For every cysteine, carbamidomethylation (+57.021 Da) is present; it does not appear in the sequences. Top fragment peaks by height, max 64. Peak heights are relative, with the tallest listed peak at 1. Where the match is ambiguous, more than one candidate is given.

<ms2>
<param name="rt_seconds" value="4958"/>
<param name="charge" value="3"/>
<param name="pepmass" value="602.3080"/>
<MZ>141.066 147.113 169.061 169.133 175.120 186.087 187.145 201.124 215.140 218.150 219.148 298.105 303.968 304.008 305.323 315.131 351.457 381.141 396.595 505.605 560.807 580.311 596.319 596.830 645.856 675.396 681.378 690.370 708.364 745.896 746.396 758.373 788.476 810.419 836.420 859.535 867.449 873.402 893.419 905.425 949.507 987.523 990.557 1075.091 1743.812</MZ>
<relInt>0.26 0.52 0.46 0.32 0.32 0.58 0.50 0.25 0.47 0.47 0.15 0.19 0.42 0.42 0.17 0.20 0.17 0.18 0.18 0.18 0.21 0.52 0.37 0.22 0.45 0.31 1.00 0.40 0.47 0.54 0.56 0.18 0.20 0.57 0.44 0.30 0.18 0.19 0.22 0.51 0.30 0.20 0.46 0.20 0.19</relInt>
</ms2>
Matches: {"ANEEAVAERIDEFIAK": 0.99}
PTMs: none
Chemical formula: C78H125N21O28
Bond coverage: 9 of 15
Marked peaks: y1 147.113, b2-NH3 169.061, b2 186.087, y2-NH3 201.124, y2 218.150, b3-NH3 298.105, b3 315.131, y9++ 560.807, y10++ 596.319, y11++ 645.856, y12++ 681.378, y13++ 745.896, y13++ M+1 746.396, y14++ 810.419, y15++ 867.449

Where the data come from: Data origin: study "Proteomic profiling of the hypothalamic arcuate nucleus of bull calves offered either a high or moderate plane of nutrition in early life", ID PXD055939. Taxon: Bos taurus. The sample: material: hypothalamic arcuate nucleus. Proteolytic enzyme: trypsin. Acquisition details: instrument Q Exactive HF, fragmentation HCD.